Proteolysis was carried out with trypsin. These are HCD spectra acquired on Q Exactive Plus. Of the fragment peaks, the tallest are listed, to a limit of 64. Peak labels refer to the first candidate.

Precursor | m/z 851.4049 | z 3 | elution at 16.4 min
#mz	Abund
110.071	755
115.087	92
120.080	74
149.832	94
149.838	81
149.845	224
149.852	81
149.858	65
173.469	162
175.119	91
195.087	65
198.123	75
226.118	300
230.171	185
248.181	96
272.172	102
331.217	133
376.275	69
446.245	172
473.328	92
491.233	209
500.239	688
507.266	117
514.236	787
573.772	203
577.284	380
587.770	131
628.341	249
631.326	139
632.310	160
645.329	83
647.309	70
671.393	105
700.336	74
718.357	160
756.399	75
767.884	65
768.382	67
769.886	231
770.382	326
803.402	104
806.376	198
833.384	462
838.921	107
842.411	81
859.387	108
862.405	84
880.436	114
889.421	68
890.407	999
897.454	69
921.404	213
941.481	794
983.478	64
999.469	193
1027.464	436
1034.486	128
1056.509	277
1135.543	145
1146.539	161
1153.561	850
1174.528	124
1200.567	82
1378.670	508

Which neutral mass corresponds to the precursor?
Evaluating 3 × (m/z − 1.00728) gives 2551.193 Da.

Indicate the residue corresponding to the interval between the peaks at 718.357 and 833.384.
The spacing comes out at 115.027. That corresponds to asparagine (N) with deamidation, residue mass 115.027.

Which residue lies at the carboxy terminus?
Arginine (R).

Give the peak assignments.
| m/z | ion |
|---|---|
| 175.12 | y1+ +R |
| 272.17 | y2+ +P |
| 628.34 | y6+ |
| 756.40 | y7+ +Q |
| 941.48 | y9+ +GQ |
| 1056.51 | y10+ +N(+0.98) |
| 1153.56 | y11+ +P |
| 577.28 | y11++ |
| 1378.67 | y13+ +PQ |
| 331.22 | b1+ +(+229.16)-T |
| 446.25 | b2+ +D |
| 631.33 | b4+ +AN |
| 718.36 | b5+ +S |
| 833.38 | b6+ +N(+0.98) |
| 890.41 | b7+ +G |
| 1027.46 | b8+ +H |
| 514.24 | b8++ |
| 1174.53 | b9+ +F |
| 587.77 | b9++ |
| 1135.54 | y11-H2O+ |
| 632.31 | y12-H2O++ |
| 862.41 | a7+ |
| 999.47 | a8+ |
| 1146.54 | a9+ |
| 195.09 | int. GH |
| 198.12 | int. PQ-CO |
| 226.12 | int. PQ |
| 110.07 | imm. H |
| 120.08 | imm. F |
| 230.17 | tag ion |

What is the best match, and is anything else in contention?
{"(+229.16)-TDANSN(+0.98)GHFPQPN(+0.98)GQQPTGTPR": "99%"}

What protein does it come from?
C2H2-type domain-containing protein (CTHT_0054450, G0SBQ9, Chaetomium thermophilum), residues 727 to 748.

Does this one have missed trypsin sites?
Zero missed sites.